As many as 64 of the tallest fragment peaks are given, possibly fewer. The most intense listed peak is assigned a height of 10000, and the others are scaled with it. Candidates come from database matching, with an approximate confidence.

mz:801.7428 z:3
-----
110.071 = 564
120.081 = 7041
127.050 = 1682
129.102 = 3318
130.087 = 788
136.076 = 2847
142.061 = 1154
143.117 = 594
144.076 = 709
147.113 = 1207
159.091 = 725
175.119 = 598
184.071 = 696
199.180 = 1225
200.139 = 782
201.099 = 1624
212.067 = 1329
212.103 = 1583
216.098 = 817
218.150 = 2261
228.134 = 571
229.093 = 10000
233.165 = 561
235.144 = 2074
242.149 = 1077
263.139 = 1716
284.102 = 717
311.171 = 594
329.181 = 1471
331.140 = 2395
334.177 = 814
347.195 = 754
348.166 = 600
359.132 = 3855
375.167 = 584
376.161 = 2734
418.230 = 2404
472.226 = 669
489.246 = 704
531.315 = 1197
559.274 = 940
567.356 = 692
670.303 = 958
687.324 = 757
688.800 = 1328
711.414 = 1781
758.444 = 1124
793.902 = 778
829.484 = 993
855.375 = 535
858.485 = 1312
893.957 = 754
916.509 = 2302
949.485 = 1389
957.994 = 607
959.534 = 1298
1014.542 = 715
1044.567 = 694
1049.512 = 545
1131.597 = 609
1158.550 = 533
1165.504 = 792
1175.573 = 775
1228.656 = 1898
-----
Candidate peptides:
- [+57.0215]-NGFIQSLKDDPSQSANLLAEAK, probability 70%
Peak assignments:
120.08,F immonium
129.10,y1-H2O
130.09,y1-NH3
144.08,a1
147.11,y1
200.14,y2-H2O
201.10,a2
212.07,b2-NH3
216.10,internal QS
218.15,y2
228.13,internal NL
229.09,b2
242.15,internal IQ
329.18,y3-H2O
347.20,y3
348.17,a3
359.13,b3-NH3
376.16,b3
418.23,y4
472.23,b4-NH3
489.25,b4
531.32,y5
758.44,y7
793.90,y15 2+
829.48,y8
893.96,y17 2+
916.51,y9
949.49,y18-NH3 2+
957.99,y18 2+
1014.54,y19 2+
1044.57,y10
1131.60,y11
1158.55,b10-NH3
1175.57,b10
1228.66,y12

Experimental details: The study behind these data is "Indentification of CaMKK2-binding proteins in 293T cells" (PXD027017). The sample comes from Homo sapiens. Recorded for this sample: strain: HEK293T; material: cells; genotype: Flag empty vector; treatment: pull-down control (Flag empty vector); extract: anti-Flag immunoprecipitate. The proteins underwent trypsin digestion. The mass spectrometer used was Q Exactive, with HCD as the fragmentation method.